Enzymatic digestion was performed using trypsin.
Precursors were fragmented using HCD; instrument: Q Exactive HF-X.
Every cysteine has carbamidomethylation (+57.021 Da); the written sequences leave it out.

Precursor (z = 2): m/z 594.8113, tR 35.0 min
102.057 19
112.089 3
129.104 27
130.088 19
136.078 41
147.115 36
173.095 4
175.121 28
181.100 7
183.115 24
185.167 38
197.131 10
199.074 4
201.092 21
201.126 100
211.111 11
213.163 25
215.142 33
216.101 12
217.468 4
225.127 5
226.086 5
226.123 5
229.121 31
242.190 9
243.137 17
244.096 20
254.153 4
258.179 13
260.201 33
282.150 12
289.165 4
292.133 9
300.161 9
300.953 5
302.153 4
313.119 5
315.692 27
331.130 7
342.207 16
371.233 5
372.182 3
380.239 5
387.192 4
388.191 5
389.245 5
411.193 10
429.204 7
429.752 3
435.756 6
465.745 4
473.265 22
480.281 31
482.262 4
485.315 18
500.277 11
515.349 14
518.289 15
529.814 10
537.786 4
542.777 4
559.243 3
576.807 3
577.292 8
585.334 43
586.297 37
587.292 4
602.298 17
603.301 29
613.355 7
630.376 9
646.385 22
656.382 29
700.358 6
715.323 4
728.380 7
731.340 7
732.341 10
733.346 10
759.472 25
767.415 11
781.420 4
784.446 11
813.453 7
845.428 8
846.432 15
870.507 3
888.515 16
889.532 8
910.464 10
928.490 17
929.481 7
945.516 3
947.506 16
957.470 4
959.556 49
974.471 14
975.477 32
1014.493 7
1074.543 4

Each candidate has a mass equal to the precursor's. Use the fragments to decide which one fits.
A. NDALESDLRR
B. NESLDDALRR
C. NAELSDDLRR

B = NESLDDALRR.

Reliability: secure, 99%
Identified fragments:
  175.12 y1 +R
  515.35 y4 +ALR
  630.38 y5 +D
  315.69 y5^2
  429.75 y7^2 +LD
  945.52 y8 +S
  473.27 y8^2
  537.79 y9^2 +E
  244.10 b2 +NE
  331.13 b3 +S
  559.24 b5 +LD
  1014.49 b9
  613.36 y5-NH3
  728.38 y6-NH3
  928.49 y8-NH3
  226.09 b2-H2O
  313.12 b3-H2O
  216.10 a2
  586.30 precursor-NH3^2
  102.06 imm E
  112.09 imm R-NH3